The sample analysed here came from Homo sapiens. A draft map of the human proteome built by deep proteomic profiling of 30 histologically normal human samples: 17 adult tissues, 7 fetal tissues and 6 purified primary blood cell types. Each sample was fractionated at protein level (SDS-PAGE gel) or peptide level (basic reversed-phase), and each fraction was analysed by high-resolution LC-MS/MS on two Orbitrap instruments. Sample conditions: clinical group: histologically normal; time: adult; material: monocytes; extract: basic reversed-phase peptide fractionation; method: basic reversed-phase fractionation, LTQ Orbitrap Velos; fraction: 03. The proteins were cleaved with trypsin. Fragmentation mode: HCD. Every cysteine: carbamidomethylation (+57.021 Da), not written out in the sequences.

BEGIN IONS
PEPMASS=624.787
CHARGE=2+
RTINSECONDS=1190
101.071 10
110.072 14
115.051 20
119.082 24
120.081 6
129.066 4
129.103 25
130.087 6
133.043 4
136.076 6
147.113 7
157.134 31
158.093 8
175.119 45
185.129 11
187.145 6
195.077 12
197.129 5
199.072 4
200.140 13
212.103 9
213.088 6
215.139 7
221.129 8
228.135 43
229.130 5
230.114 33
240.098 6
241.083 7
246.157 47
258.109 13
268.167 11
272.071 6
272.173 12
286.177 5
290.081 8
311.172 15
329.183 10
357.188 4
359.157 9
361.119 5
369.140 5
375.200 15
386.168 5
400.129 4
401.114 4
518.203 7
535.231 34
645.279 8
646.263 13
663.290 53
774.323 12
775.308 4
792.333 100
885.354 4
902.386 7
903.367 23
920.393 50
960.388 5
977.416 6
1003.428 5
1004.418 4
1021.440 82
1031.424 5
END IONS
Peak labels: imm(Q) (101.071), b1 (115.051), imm(C(cam)) (133.043), y1-17 (158.093), y1 (175.119), int IT-28 (187.145), int IT-18 (197.129), a2 (200.140), int TQ-18 (212.103), int IT (215.139), b2 (228.135), y2-17 (229.130), int TQ (230.114), int QE-18 (240.098), y2 (246.157), int QE (258.109), int CE-18 (272.071), int CE (290.081), b3-18 (311.172), b3 (329.183), y3-18 (357.188), int TQE (359.157), int CEA (361.119), y3 (375.200), int QEQ (386.168), y4-17 (518.203), y4 (535.231), y5-18 (645.279), y5-17 (646.263), y5 (663.290), y6-18 (774.323), y6-17 (775.308), y6 (792.333), y7-18 (902.386), y7-17 (903.367), y7 (920.393), y8-17 (1004.418), y8 (1021.440)
Hits: {"(carb)-AITQEQCEAR": 0.99}
Calculated monoisotopic mass: 1247.5564 Da
Backbone bonds with an ion: 9 of 9
Protein match: Lysosomal alpha-glucosidase (GAA, P10253)
Measured neutral mass: 1247.559 Da
Order taken from the database: none